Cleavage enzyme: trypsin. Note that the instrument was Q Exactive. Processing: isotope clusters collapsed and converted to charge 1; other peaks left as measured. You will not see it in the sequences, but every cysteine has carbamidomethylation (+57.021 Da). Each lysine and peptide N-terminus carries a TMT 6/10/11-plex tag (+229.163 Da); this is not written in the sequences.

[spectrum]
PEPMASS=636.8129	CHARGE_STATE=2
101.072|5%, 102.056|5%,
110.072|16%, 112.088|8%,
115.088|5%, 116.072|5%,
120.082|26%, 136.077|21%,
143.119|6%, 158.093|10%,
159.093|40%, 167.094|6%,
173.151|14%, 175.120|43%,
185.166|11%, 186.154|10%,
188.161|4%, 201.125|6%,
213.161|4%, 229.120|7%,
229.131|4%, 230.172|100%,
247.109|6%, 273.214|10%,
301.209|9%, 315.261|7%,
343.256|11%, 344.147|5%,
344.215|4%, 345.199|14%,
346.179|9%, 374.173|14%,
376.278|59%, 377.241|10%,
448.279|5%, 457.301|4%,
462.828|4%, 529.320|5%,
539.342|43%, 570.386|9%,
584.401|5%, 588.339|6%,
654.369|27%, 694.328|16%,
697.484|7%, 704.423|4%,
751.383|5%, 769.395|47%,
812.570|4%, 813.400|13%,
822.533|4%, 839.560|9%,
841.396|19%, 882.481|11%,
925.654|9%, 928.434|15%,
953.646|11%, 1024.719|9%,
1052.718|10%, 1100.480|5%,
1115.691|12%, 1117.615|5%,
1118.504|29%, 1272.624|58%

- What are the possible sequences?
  {"DYEGFWAR": "95%"}

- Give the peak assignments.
  230.172: whole tag, 1272.624: precursor+, 175.120: y1+, 159.093: imm W, 120.082: imm F, 136.077: imm Y, 841.396: b5+, 694.328: b4+, 928.434: y7+, 345.199: b1+, 813.400: a5+, 158.093: y1-NH3+, 112.088: imm R-NH3, 102.056: imm E, 229.131: y2-NH3+

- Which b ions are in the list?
  b1, b4 and b5.

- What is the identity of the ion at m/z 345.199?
  The ion b1+ gives the peak at m/z 345.199; it corresponds to the first residue (D), charge 1+.